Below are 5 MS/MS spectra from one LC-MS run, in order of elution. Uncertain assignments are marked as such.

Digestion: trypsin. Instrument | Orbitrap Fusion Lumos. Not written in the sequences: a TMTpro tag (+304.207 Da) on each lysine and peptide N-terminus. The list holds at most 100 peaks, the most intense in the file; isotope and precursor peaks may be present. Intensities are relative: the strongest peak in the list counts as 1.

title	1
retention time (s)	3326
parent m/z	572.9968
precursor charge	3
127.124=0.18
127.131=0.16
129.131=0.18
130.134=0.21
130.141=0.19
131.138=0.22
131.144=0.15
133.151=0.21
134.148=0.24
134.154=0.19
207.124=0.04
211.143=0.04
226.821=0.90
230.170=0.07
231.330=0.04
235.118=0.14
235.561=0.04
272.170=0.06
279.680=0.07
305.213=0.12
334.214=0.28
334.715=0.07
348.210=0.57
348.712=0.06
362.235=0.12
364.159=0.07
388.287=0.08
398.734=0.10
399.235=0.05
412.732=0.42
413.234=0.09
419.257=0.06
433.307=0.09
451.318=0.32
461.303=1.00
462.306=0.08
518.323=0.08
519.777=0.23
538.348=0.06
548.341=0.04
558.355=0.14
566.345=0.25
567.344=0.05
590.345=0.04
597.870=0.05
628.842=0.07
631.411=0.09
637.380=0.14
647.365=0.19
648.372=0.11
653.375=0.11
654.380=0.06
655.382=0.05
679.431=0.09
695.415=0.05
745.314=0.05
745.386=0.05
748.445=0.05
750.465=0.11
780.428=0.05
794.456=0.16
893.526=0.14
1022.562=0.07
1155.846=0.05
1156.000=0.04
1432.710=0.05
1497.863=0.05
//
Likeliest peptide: GVPHEVDLS[+27.9949]K, probability 90%
What each peak is:
461.303,b2
348.210,b4^2
412.732,b5^2
451.318,y1
566.345,y2
134.148,reporter
519.777,b7^2
131.138,reporter
133.151,reporter
130.134,reporter
130.141,reporter
134.154,reporter
127.124,reporter
129.131,reporter
127.131,reporter
794.456,y4
131.144,reporter
893.526,y5
558.355,b3
235.118,internal-PH
362.235,b1
305.213,cleaved tag
413.234,b5^2 13C
433.307,a2
679.431,y3
462.306,b2 13C
364.159,internal-PHE
628.842,y8^2
1022.562,y6
348.712,b4^2 13C
695.415,b4
567.344,y2 13C
207.124,internal-PH-CO

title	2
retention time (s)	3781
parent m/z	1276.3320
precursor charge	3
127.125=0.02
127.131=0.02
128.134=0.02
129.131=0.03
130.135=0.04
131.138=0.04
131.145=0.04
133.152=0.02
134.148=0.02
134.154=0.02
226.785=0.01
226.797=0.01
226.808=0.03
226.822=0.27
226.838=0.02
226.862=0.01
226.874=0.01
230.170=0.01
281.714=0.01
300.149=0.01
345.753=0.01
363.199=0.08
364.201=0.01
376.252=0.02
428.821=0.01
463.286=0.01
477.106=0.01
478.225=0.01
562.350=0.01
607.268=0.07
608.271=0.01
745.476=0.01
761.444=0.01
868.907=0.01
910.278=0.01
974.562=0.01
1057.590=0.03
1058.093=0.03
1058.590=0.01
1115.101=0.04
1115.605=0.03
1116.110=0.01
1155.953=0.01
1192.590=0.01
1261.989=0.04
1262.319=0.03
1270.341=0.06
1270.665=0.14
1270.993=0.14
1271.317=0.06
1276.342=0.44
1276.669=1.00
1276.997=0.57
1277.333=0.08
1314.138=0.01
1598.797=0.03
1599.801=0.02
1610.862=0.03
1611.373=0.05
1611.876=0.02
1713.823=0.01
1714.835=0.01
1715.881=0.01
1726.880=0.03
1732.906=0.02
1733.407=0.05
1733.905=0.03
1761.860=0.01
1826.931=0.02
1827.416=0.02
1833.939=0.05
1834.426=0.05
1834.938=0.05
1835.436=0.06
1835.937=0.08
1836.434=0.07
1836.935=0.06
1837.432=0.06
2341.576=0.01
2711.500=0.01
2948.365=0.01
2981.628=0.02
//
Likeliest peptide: ASVAQNVILNETKDDATGNKTDEDSTR + a sodium ion in place of a proton (+21.982 Da) (site open), probability 90%
What each peak is:
1276.669,parent^3 13C
1276.997,parent^3 13C2
1276.342,parent^3
1270.665,parent-H2O^3 13C
1270.993,parent-H2O^3 13C2
363.199,y3
1277.333,parent^3 13C3
607.268,y5
1271.317,parent-H2O^3 13C3
1270.341,parent-H2O^3
1733.407,b24^2 13C
1611.373,b22^2 13C
130.135,reporter
1115.101,b15^2
131.138,reporter
131.145,reporter
1610.862,b22^2
1115.605,b15^2 13C
1598.797,y12
1058.093,b14^2 13C
129.131,reporter
1733.905,b24^2 13C2
1057.590,b14^2
133.152,reporter
127.125,reporter
1826.931,b26^2
1611.876,b22^2 13C2
134.148,reporter
1732.906,b24^2
134.154,reporter
1599.801,y12 13C
127.131,reporter
376.252,b1
128.134,reporter
1713.823,y13
974.562,b7
608.271,y5 13C
1714.835,y13 13C
364.201,y3 13C
478.225,y4
463.286,b2
562.350,b3
1058.590,b14^2 13C2
1116.110,b15^2 13C2
1314.138,y18^2
1192.590,y16^2
761.444,b5

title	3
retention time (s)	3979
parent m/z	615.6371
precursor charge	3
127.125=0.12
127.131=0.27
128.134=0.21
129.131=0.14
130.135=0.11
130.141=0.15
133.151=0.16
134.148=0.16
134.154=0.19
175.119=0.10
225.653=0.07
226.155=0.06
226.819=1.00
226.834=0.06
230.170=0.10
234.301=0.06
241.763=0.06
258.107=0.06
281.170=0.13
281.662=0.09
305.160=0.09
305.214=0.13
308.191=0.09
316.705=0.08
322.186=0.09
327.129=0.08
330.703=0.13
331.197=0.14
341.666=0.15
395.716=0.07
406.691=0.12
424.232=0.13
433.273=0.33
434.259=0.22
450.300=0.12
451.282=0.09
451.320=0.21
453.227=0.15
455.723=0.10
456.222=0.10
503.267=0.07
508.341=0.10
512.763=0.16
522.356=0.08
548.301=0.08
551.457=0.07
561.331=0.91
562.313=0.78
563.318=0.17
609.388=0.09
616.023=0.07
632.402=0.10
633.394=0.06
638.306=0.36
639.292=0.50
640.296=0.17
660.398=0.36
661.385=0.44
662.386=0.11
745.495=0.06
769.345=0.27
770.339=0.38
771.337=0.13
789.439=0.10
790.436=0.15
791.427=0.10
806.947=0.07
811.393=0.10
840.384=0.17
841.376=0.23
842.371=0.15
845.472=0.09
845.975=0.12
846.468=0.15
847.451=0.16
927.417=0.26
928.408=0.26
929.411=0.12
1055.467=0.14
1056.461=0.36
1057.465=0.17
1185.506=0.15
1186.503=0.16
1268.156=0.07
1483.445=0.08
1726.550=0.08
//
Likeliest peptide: QQ[+0.9840]VEGASAMGQMFR, probability 40%; Q[+0.9840]QVEGASAMGQMFR, probability 20%; QQVEGASAMGQ[+0.9840]MFR, probability 10%; none of these, probability 30%
What each peak is (best match):
562.313,b2
661.385,b3
638.306,y5
433.273,b1
127.131,reporter
769.345,y6
927.417,y8
128.134,reporter
134.154,reporter
563.318,b2 13C
840.384,y7
134.148,reporter
847.451,b5
133.151,reporter
790.436,b4
130.141,reporter
453.227,y3
1055.467,y10
129.131,reporter
305.214,cleaved tag
127.125,reporter
662.386,b3 13C
130.135,reporter
175.119,y1
322.186,y2
305.160,y2-NH3
633.394,a3
258.107,internal-EGA

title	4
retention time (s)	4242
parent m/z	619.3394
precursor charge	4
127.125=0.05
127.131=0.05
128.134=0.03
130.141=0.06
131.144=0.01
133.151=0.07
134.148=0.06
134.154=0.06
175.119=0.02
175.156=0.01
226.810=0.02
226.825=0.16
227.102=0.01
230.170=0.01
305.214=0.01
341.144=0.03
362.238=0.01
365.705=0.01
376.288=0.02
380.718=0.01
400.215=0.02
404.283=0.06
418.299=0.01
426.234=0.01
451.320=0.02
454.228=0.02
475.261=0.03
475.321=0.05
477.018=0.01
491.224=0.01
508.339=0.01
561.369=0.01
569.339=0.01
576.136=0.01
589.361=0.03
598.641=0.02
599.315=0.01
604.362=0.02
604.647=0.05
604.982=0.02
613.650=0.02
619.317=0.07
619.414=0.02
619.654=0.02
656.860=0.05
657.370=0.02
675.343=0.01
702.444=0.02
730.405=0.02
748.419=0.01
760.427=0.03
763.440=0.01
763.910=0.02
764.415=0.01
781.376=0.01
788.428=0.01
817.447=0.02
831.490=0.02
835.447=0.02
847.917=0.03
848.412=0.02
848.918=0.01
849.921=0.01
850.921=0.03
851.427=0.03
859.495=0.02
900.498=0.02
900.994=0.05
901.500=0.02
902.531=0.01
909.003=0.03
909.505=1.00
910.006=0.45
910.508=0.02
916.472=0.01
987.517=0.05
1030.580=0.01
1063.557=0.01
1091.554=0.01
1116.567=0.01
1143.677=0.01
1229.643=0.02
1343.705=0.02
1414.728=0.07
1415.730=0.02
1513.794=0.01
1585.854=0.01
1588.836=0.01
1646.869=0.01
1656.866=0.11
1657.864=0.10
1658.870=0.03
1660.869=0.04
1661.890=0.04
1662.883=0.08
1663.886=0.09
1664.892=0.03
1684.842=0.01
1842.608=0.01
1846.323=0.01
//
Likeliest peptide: GIEGSSLDVPENIVHS[+27.9949]GK, probability 40%; none of these, probability 60%
What each peak is:
133.151,reporter
134.154,reporter
134.148,reporter
130.141,reporter
127.131,reporter
656.860,y9^2
127.125,reporter
475.321,b2
760.427,y4
128.134,reporter
451.320,y1
859.495,y5
604.362,b3
835.447,b6
763.910,y11^2
730.405,b5-H2O
305.214,cleaved tag
508.339,y2
1063.557,b8
764.415,y11^2 13C
748.419,b5
362.238,b1
131.144,reporter
380.718,y4^2

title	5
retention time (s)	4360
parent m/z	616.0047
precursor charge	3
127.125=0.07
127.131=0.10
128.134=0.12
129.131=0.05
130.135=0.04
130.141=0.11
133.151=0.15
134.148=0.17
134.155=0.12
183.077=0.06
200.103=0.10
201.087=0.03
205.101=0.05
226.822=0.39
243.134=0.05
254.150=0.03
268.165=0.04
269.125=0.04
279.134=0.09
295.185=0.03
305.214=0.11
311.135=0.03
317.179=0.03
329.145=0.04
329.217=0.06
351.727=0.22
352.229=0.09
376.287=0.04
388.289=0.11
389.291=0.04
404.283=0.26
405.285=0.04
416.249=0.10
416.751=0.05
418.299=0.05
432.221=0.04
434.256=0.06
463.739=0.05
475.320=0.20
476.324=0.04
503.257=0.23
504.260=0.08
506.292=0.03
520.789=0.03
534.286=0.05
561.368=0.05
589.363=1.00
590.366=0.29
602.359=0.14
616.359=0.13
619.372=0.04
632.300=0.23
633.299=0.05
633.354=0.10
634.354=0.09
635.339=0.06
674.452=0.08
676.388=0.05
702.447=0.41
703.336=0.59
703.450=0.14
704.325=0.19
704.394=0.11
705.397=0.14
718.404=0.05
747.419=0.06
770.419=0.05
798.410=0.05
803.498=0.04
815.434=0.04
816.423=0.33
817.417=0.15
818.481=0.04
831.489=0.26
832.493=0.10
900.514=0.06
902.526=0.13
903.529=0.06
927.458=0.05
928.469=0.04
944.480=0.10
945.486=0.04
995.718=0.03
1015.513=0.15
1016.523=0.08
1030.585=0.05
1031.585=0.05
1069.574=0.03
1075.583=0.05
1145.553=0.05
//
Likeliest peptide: VANLEAQLAEAQT[+27.9949]R, probability 85%; none of these, probability 15%
What each peak is:
589.363,b3
703.336,y6
702.447,b4
816.423,y7
590.366,b3 13C
404.283,b1
831.489,b5
503.257,y4
632.300,y5
475.320,b2
134.148,reporter
1015.513,y9
133.151,reporter
703.450,b4 13C
902.526,b6
134.155,reporter
128.134,reporter
305.214,cleaved tag
130.141,reporter
200.103,internal-AQ
944.480,y8
832.493,b5 13C
127.131,reporter
1016.523,y9 13C
504.260,y4 13C
674.452,a4
127.125,reporter
183.077,internal-EA-H2O
903.529,b6 13C
633.299,y5 13C
1030.585,b7
561.368,a3
129.131,reporter
798.410,y7-H2O
243.134,internal-LE
463.739,y8-H2O^2
1031.585,b7 13C
927.458,y8-NH3
432.221,y3
405.285,b1 13C
476.324,b2 13C
329.145,internal-EAQ
803.498,a5
130.135,reporter
376.287,a1
945.486,y8 13C
928.469,y8-NH3 13C
311.135,internal-EAQ-H2O
201.087,internal-EA